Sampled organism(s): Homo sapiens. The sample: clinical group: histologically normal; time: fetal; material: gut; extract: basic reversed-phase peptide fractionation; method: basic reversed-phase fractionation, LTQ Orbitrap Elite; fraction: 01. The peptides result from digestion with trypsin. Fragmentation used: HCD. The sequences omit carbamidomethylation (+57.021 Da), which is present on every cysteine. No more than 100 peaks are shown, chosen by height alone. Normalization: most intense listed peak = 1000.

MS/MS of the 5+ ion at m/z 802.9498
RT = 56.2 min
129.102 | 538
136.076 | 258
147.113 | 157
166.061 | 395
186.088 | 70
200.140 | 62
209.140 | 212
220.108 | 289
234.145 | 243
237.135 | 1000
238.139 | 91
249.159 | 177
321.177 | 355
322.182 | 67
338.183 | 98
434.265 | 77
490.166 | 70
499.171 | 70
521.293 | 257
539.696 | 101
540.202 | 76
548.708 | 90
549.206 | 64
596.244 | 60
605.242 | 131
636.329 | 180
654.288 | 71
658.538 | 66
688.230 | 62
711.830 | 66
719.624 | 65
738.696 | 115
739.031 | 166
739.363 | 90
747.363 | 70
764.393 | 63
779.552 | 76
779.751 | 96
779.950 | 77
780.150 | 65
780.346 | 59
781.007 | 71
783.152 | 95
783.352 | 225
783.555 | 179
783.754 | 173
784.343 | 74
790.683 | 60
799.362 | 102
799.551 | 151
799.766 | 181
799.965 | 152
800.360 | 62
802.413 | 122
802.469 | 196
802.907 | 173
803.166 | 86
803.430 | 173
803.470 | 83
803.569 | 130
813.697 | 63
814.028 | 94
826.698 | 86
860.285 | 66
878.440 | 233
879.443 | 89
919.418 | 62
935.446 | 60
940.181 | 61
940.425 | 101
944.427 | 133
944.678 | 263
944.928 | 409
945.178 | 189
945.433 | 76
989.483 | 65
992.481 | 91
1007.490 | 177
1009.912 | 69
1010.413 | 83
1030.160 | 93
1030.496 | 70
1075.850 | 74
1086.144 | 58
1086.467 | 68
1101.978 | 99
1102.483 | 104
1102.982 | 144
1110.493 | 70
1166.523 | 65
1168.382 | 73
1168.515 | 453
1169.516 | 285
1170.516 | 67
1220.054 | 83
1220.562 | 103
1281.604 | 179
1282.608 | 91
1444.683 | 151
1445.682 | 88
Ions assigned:
ion	m/z
y1	147.113
y2	234.145
y3	321.177
y4	434.265
y5	521.293
y6	636.329
y7	764.393
y19^3	738.696
b2	237.135
b3	338.183
b9^2	548.708
b10^2	605.242
b21^3	813.697
y1-H2O	129.102
y7-NH3	747.363
b9-H2O^2	539.696
b10-H2O^2	596.244
a2	209.140
precursor-H2O^5	799.362
precursor-NH3^5	799.551
imm. Y	136.076
b2 13C	238.139
y3 13C	322.182
b9-H2O^2 13C	540.202
b9^2 13C	549.206
y19^3 13C	739.031
y19^3 13C2	739.363
b21^3 13C	814.028
Assignment: VHTECCHGDLLECADDRADLAKYICEN[Deamidated]QDSISSK (55%); VHTECCHGDLLECADDRADLAKYICENQDSISSK at M+1 (20%); VHTECCHGDLLECADDRADLAKYICENQ[Deamidated]DSISSK (10%)
From protein: Albumin (ALB, P02768)
Position in protein: 265-298
Protein's organism: Homo sapiens
Precursor neutral mass: 4009.713 Da